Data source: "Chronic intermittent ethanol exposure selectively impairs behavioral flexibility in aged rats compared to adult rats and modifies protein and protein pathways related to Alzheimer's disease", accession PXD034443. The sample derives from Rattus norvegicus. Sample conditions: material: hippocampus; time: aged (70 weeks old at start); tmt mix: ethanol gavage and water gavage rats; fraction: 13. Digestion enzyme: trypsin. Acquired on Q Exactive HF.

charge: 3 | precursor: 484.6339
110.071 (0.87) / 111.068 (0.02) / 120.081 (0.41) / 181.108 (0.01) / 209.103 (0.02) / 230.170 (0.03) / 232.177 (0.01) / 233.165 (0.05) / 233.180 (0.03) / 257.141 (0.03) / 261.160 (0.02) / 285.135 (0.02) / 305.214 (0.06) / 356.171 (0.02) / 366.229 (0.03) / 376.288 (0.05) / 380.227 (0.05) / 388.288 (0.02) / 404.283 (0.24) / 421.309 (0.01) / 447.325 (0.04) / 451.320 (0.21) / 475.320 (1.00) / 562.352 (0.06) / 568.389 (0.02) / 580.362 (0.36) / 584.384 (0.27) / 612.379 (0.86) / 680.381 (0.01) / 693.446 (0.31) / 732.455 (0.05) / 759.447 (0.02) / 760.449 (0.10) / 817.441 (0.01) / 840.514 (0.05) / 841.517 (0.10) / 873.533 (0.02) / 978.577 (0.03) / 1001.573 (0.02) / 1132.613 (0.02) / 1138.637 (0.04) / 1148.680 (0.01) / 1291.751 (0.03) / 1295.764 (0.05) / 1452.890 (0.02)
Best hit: (tmtpro)-VAHFLEK(tmtpro)
Est. probability: 99%
Mods: a TMTpro tag on the N-terminus and a TMTpro tag on K7; Elemental formula: C56[13C]14H112N12[15N]4O16; Monoisotopic mass: 1450.8793 Da; Error: +0.4 ppm; Bond coverage: 6 of 6; Organism: Rattus norvegicus; Neutral mass: 1450.880 Da
What each peak is:
- b2, 475.320
- H immonium, 110.071
- b3, 612.379
- F immonium, 120.081
- y2, 580.362
- y3, 693.446
- a3, 584.384
- b1, 404.283
- y1, 451.320
- intact tag, 305.214
- y2-H2O, 562.352
- a1, 376.288
- int FL-CO, 233.165
- b4^2, 380.227
- y4, 840.514
- a2, 447.325
- int HF-CO, 257.141
- int FL, 261.160
- int AH, 209.103
- int HF, 285.135
- b6, 1001.573
- b4, 759.447
- int AHF, 356.171
- int AH-CO, 181.108